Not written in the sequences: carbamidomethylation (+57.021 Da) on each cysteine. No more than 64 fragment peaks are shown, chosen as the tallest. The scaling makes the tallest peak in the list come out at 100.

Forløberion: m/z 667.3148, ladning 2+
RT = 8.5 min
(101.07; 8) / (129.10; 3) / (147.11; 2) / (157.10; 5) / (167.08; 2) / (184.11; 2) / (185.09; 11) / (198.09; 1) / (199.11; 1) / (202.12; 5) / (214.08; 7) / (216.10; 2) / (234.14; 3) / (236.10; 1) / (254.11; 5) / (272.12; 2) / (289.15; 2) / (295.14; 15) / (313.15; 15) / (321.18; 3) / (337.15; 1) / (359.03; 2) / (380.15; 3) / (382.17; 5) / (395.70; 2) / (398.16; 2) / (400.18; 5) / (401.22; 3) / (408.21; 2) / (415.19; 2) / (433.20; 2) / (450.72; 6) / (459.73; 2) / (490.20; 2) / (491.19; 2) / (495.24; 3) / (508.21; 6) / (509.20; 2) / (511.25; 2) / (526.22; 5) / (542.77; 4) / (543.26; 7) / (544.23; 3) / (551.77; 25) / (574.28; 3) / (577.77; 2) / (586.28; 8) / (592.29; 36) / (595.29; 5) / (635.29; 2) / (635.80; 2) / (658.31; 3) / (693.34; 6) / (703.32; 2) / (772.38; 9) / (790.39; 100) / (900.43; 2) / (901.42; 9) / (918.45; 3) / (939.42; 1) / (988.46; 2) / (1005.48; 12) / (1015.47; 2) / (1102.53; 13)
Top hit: GSSPSQPTPSSSSK
Chance of being right: 99%
Elemental formula: C53H88N16O24 | Precursor error: -0.5 ppm | Precursor neutral mass: 1332.615 Da | Order not fixed by the main ion series: G1-S2
Labelled peaks:
imm Q: 101.07
y1-H2O: 129.10
y1: 147.11
int(SP-CO): 157.10
int(SP-H2O): 167.08
int(SP): 185.09
int(SQ-H2O): 198.09
int(PT): 199.11
b3-H2O: 214.08
int(SQ): 216.10
y2: 234.14
int(SSP-H2O): 254.11
int(SSP): 272.12
int(PSQ-H2O): 295.14
int(PSQ): 313.15
y3: 321.18
y8++: 395.70
b5-H2O: 398.16
int(SPSQ): 400.18
y4: 408.21
y9-H2O++: 450.72
y9++: 459.73
y5: 495.24
int(PSQPT): 511.25
b6-H2O: 526.22
y11-H2O++: 542.77
y11-NH3++: 543.26
b6: 544.23
y11++: 551.77
y6-H2O: 574.28
y12-H2O++: 586.28
y6: 592.29
y12++: 595.29
precursor-H2O++: 658.31
y7: 693.34
y8-H2O: 772.38
y8: 790.39
y9-H2O: 900.43
y9-NH3: 901.42
y9: 918.45
y10-NH3: 988.46
y10: 1005.48
y11: 1102.53

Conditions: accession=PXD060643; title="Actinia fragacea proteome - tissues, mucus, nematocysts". organism=Actinia fragacea. Sample conditions: extract: SDT buffer protein extract, trypsin digest. Digestion: trypsin. Mass spectrometer: Q Exactive HF.